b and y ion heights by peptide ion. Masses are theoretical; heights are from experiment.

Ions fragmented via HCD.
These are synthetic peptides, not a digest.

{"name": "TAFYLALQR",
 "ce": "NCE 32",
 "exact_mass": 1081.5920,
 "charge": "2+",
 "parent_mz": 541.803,
 "mass_to_charge": [173.092, 175.119, 300.695, 303.178, 320.160, 382.227, 416.262, 455.761, 483.224, 487.299, 596.308, 600.383, 763.446, 910.515, 981.552],
 "y": [51, 10, 1, 8, 29, 1, 19, 2, 4, 66, 1, 100, 86, 72, 5],
 "annotation": ["b2+", "y1+", "y5++", "y2+", "b3+", "y6++", "y3+", "y7++", "b4+", "y4+", "b5+", "y5+", "y6+", "y7+", "y8+"]}

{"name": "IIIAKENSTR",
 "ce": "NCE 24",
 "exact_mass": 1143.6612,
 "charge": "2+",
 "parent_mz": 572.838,
 "mass_to_charge": [175.119, 227.175, 340.259, 363.199, 403.212, 411.297, 459.754, 477.242, 516.296, 606.284, 668.434, 734.379, 805.416, 918.500],
 "y": [8, 52, 17, 2, 10, 12, 100, 12, 31, 28, 2, 27, 43, 60],
 "annotation": ["y1+", "b2+", "b3+", "y3+", "y7++", "b4+", "y8++", "y4+", "y9++", "y5+", "b6+", "y6+", "y7+", "y8+"]}

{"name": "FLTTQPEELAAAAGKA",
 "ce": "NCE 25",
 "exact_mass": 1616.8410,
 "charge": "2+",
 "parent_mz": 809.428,
 "mass_to_charge": [261.160, 346.208, 362.207, 417.246, 463.255, 488.283, 514.275, 559.320, 578.304, 591.314, 672.404, 679.352, 735.894, 764.904, 801.446, 930.489, 946.452, 1027.542, 1130.573, 1155.600, 1256.648, 1357.696],
 "y": [24, 13, 12, 10, 3, 7, 4, 6, 4, 23, 3, 7, 2, 4, 3, 3, 2, 100, 2, 11, 11, 11],
 "annotation": ["b2+", "y4+", "b3+", "y5+", "b4+", "y6+", "y11++", "y7+", "y12++", "b5+", "y8+", "y14++", "y15++", "b15++", "y9+", "y10+", "b8+", "y11+", "b10+", "y12+", "y13+", "y14+"]}